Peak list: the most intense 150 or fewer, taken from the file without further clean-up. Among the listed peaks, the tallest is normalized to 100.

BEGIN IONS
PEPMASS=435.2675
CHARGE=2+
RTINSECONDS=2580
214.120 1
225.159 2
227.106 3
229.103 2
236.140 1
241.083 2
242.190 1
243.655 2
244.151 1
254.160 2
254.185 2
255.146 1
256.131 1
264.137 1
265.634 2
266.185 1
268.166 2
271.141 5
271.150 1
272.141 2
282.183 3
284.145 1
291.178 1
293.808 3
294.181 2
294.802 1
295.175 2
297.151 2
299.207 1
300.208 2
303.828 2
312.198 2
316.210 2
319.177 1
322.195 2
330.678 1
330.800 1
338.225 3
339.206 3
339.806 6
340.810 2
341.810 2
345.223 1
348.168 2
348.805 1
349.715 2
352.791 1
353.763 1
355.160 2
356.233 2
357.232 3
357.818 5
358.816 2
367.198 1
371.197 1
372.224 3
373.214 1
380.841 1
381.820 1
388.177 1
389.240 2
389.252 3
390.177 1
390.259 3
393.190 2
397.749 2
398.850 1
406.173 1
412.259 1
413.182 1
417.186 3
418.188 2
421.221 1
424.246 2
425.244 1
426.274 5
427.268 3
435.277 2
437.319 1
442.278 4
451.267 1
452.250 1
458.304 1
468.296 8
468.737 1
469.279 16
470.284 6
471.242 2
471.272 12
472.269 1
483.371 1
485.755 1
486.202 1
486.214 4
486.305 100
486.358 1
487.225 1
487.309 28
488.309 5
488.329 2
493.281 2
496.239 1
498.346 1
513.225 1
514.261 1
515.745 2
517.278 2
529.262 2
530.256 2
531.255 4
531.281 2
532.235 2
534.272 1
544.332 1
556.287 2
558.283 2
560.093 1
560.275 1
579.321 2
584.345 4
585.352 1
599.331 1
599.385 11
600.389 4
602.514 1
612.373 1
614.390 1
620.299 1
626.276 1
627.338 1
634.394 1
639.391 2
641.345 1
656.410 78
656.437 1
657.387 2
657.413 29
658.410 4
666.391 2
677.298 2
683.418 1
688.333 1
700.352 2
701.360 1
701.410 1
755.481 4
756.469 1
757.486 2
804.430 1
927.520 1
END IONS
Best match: GGVGIPTIR - very high, 99%
Formula: C38H68N12O11
Theoretical neutral mass: 868.5131 Da
Share of listed intensity explained: 56%
From protein: Casein kinase I isoform delta (CSNK1D, P48730)
Residues: 61-69
Organism: Homo sapiens
Measured neutral mass: 868.520 Da
Order not shown by the fragments: T7-R9
Assignments: 389.252 y3, 486.305 y4, 243.655 y4 2+, 599.385 y5, 656.410 y6, 755.481 y7, 214.120 b3, 271.141 b4, 372.224 y3-NH3, 468.296 y4-H2O, 469.279 y4-NH3, 639.391 y6-NH3, 397.749 y8-H2O 2+, 268.166 internal GIP, 470.284 y4-NH3 iso1, 487.309 y4 iso1, 488.309 y4 iso2, 600.389 y5 iso1, 657.413 y6 iso1

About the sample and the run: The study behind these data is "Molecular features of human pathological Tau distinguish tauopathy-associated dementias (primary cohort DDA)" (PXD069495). The sample material stems from Homo sapiens. Experimental condition: material: cerebral cortex; clinical group: Alzheimer disease; extract: sarkosyl-insoluble fraction. Proteins were cut into peptides with trypsin. Measurements were performed with timsTOF Pro as the instrument.